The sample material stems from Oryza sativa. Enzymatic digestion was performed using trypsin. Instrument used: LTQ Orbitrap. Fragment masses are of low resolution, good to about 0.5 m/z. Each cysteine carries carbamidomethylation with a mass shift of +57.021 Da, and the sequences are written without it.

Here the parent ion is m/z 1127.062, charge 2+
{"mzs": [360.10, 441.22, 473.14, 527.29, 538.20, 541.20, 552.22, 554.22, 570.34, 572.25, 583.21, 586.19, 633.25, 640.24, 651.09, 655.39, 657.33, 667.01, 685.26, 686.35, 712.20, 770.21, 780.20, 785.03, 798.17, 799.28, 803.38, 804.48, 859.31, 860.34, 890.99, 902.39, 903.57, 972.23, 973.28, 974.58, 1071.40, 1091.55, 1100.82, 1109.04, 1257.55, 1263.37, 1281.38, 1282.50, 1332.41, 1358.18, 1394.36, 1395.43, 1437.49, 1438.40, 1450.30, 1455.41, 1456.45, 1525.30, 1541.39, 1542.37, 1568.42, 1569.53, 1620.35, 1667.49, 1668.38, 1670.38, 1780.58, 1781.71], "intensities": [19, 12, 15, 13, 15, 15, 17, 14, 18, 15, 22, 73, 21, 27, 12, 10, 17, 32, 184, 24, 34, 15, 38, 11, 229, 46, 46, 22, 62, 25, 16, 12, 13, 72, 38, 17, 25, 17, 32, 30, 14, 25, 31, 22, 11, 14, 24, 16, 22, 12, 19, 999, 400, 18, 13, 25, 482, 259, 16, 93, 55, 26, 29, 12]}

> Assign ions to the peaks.
583.21 = y5, 586.19 = b5, 667.01 = b6-H2O, 685.26 = b6, 686.35 = b6 isotope, 712.20 = y6, 780.20 = b7-H2O, 798.17 = b7, 799.28 = b7 isotope, 859.31 = y7, 860.34 = y7 isotope, 972.23 = y8, 973.28 = y8 isotope, 1071.40 = y9, 1263.37 = b12-H2O, 1281.38 = b12, 1282.50 = b12 isotope, 1394.36 = b13, 1395.43 = b13 isotope, 1437.49 = y13-H2O, 1455.41 = y13, 1456.45 = y13 isotope, 1568.42 = y14, 1569.53 = y14 isotope, 1667.49 = y15, 1668.38 = y15 isotope, 1670.38 = b15, 1780.58 = y16, 1781.71 = y16 isotope

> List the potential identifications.
DEDLLVLPTDAVLFEDSSFK
P(correct): 99%
Could also be: none

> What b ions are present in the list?
b5, b6, b7, b12, b13 and b15.

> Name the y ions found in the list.
y5, y6, y7, y8, y9, y13, y14, y15 and y16.

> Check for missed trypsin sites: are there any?
No site was missed.